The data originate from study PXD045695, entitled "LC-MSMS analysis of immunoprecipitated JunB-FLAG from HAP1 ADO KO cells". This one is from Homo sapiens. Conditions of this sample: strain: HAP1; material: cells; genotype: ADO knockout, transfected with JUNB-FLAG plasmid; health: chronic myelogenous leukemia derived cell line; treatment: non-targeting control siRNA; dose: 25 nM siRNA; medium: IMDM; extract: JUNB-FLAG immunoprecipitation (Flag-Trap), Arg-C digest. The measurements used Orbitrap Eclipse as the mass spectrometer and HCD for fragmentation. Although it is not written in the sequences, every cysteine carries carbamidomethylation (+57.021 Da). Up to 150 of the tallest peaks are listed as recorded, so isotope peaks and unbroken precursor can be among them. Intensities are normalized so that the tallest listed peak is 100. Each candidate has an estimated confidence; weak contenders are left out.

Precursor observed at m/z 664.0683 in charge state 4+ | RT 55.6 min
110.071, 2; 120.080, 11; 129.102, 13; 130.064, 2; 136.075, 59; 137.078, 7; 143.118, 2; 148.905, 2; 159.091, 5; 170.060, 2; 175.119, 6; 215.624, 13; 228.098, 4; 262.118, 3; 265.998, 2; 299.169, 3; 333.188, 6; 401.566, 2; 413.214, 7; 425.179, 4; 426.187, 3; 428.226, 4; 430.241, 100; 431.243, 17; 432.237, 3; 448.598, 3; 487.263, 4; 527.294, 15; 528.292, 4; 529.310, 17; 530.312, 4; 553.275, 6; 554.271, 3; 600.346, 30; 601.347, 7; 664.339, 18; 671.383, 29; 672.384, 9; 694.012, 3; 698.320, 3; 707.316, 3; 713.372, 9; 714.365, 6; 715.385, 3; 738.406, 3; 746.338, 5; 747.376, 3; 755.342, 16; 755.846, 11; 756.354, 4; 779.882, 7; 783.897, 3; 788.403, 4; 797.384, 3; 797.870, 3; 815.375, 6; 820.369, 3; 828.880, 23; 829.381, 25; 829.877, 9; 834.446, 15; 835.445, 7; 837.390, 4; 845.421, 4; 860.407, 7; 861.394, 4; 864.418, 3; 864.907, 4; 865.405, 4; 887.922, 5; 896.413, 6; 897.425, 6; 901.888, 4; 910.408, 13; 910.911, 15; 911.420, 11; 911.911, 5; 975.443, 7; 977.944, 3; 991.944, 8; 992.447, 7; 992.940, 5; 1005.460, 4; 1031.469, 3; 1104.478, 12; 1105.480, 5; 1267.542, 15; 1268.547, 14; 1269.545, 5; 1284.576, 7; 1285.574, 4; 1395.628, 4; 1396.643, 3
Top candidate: RAAEVWM[Oxidation]DEYKNFYYAAVPSAR [99%]
Molecular formula: C121H173N31O35S
Calculated mass: 2652.2431 Da
Precursor mass error: +0.4 ppm
Bond coverage: 17 of 21
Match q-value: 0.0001
Protein: Polypeptide N-acetylgalactosaminyltransferase 2 (GALNT2, Q10471)
Measured neutral mass: 2652.244 Da
Order not fixed by the main ion series: R1-E4, S20-A21
Fragment matches: imm(F) at 120.080, imm(Y) at 136.075, imm(Y) M+1 at 137.078, imm(W) at 159.091, y1 at 175.119, y4^2+ at 215.624, int. NF at 262.118, y3 at 333.188, y4-17 at 413.214, int. NFY at 425.179, b4 at 428.226, y4 at 430.241, y4 M+1 at 431.243, b5 at 527.294, y5 at 529.310, y5 M+1 at 530.312, int. YKNF at 553.275, y6 at 600.346, y6 M+1 at 601.347, y7 at 671.383, y7 M+1 at 672.384, b11^2+ at 698.320, b6 at 713.372, b12-18^2+ at 746.338, b12^2+ at 755.342, b12^2+ M+1 at 755.846, b12^2+ M+2 at 756.354, b13-17^2+ at 820.369, b13^2+ at 828.880, b13^2+ M+1 at 829.381, b13^2+ M+2 at 829.877, y8 at 834.446, y8 M+1 at 835.445, b7 at 860.407, y15^2+ at 897.425, b14-17^2+ at 901.888, b14^2+ at 910.408, b14^2+ M+1 at 910.911, b14^2+ M+2 at 911.420, b8 at 975.443, b15^2+ at 991.944, b15^2+ M+1 at 992.447, b9 at 1104.478, b9 M+1 at 1105.480, b10 at 1267.542, b10 M+1 at 1268.547, b10 M+2 at 1269.545, b11 at 1395.628, b11 M+1 at 1396.643